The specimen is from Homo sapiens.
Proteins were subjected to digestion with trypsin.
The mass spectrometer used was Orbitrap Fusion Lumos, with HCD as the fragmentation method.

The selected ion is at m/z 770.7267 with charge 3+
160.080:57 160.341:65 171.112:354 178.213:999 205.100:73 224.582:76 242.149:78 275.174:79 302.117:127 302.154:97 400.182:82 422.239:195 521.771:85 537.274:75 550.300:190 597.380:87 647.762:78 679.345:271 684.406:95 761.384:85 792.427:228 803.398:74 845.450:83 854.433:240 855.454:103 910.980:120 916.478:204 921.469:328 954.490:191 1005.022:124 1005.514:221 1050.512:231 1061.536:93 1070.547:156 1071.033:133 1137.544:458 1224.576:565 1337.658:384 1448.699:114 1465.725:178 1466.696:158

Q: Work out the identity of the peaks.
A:
1224.58 → y10
1137.54 → y9
1337.66 → y11
171.11 → b2
921.47 → y7
679.35 → y5
854.43 → y13++
1050.51 → y8
792.43 → y6
422.24 → y3
954.49 → y15++
550.30 → y4
1465.73 → y12
1070.55 → y17++
1005.02 → y16++
910.98 → y14++
1448.70 → y12-NH3
302.15 → b3
1061.54 → y17-H2O++
845.45 → b7
275.17 → y2
242.15 → internal QL

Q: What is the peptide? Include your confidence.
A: AVMTSIK[GG]QLSSEELEQFQK [99%]

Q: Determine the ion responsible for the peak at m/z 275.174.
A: m/z 275.174 is labelled y2, which refers to the last 2 residues (QK), charge 1+.

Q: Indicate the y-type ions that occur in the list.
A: y2, y3, y4, y5, y6, y7, y8, y9, y10, y11, y12, y13, y14, y15, y16 and y17.

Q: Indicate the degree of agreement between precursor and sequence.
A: From the calculated m/z, 770.7264, an error of +0.4 ppm follows.